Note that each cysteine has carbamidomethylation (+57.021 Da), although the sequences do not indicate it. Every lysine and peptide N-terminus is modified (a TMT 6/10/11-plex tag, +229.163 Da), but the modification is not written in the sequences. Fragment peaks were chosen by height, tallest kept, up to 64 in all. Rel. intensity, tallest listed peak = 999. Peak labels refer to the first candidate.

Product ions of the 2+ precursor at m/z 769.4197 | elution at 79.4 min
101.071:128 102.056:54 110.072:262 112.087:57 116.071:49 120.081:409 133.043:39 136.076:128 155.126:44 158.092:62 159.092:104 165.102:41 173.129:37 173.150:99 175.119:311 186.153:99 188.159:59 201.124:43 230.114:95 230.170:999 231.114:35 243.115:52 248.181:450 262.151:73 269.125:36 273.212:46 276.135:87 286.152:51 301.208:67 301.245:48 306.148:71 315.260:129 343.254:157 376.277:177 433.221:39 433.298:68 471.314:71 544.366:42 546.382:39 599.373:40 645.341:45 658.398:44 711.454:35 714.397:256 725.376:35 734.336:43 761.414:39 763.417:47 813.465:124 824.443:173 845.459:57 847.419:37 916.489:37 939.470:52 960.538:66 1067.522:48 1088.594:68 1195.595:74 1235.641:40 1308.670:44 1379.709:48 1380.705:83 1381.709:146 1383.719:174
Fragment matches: intact tag = 230.170 | immonium F = 120.081 | y1 = 175.119 | b4 = 714.397 | y6 = 824.443 | b1 = 343.254 | a1 = 315.260 | immonium Q = 101.071 | b5 = 813.465 | y9 = 1195.595 | b2 = 471.314 | b7 = 1088.594 | b6 = 960.538 | y1-NH3 = 158.092 | immonium R-NH3 = 112.087 | y7 = 939.470 | y2-NH3 = 286.152 | y8 = 1067.522 | b3 = 599.373 | y3-NH3 = 433.221 | y5 = 725.376
Hits:
- LQQDVFQFQR: confident, 99%
Modifications: only the fixed ones
Elemental formula: C67[13C]4H109N18[15N]O19
Calculated monoisotopic mass: 1536.8252 Da
Error: -0.2 ppm
Cleavages seen: 8 of 9
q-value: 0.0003
Residues whose order the peaks leave open: F8-Q9

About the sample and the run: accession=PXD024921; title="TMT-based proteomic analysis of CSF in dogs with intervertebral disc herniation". Species sampled: Canis lupus familiaris. The sample: material: cerebrospinal fluid; multiplexed groups: intervertebral disc herniation and healthy control, with pooled internal standard. Digestion protease: trypsin. Measurements were performed with Q Exactive Plus as the instrument.